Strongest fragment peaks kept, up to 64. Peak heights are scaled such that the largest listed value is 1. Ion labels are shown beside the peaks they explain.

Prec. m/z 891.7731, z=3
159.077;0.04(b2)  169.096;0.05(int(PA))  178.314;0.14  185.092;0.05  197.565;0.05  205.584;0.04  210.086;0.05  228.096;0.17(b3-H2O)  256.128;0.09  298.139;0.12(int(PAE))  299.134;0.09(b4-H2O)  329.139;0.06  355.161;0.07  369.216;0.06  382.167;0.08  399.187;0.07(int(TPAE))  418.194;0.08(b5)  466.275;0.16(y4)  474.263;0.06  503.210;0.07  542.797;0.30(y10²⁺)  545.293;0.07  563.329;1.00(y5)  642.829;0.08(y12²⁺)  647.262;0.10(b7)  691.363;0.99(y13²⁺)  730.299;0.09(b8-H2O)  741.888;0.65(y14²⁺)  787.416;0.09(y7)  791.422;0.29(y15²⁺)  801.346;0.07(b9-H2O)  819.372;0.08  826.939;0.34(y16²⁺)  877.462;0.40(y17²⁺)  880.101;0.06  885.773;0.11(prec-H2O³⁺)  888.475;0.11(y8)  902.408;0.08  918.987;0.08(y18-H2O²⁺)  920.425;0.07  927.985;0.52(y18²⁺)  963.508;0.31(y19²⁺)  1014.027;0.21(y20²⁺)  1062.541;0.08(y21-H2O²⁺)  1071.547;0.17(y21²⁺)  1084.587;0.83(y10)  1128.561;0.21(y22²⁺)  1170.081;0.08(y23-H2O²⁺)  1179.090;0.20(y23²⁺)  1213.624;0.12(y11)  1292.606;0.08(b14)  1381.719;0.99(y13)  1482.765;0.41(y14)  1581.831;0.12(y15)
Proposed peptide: ASSATNDTATTAVTPAEPVTSHPPPPR
ID confidence: very strong
Alternatives: n/a
PTMs: none
Monoisotopic mass: 2672.3042 Da
Precursor error: -2.5 ppm
Intensity explained: 89%
Cleavages seen: 19 of 26
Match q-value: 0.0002
Source protein: Phosducin domain-containing protein (FGENESH: predicted gene_3.556, A0A0K3C942)
Location: 379-405
Organism: Rhodotorula toruloides
Precursor neutral mass: 2672.297 Da

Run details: Species listed for the study: Yarrowia lipolytica and Rhodotorula toruloides. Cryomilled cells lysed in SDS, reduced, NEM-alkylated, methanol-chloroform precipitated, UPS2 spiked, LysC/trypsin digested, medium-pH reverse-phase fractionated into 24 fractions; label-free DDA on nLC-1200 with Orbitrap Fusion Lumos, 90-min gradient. Experimental condition: strain: IFO0880; material: cells; method: label-free data-dependent acquisition, Orbitrap Fusion Lumos. Digested with trypsin. The spectra were recorded with HCD fragmentation.